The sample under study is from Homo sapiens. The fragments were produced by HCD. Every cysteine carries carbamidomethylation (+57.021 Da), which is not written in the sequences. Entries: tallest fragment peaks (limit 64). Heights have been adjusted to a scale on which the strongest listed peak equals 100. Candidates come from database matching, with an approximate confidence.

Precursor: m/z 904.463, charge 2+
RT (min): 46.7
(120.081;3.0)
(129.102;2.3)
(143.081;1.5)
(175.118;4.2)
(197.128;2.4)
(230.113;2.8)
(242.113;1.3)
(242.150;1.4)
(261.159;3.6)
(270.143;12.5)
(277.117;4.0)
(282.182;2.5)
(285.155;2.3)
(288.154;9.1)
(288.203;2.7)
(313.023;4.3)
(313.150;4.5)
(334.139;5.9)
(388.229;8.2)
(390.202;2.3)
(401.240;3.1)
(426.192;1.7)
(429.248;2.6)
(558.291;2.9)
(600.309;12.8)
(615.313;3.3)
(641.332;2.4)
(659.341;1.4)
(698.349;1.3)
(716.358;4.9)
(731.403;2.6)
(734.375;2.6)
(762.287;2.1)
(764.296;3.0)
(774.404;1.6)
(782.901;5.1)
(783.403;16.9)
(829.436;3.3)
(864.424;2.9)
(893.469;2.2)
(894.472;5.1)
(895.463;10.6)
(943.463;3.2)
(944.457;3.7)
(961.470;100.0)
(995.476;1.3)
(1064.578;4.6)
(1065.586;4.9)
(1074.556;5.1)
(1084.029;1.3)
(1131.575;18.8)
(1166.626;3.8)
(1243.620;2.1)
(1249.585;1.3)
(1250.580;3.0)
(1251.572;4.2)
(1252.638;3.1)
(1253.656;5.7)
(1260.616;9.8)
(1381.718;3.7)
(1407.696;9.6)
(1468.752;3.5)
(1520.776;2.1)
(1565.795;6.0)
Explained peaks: 120.081 (F immonium), 175.118 (y1), 261.159 (internal LF), 270.143 (b3-18), 277.117 (internal FE), 288.154 (b3), 334.139 (internal FEG), 388.229 (y3), 390.202 (internal LFE), 401.240 (b4), 600.309 (y5), 659.341 (b6-18), 716.358 (b7-18), 734.375 (b7), 829.436 (b8-18), 864.424 (y7), 895.463 (prec-18^2), 943.463 (y8-18), 944.457 (y8-17), 961.470 (y8), 1074.556 (y9), 1131.575 (y10), 1260.616 (y11), 1407.696 (y12), 1520.776 (y13)
Candidates, best first:
#1 TSVLFEGIPTYPDVNR (confidence 99%)
Mods: none; Chemical formula: C82H126N20O26; Theoretical neutral mass: 1806.9152 Da; Matched intensity: 66%; Bonds covered: 10 of 15; Organism: Homo sapiens; Measured neutral mass: 1806.911 Da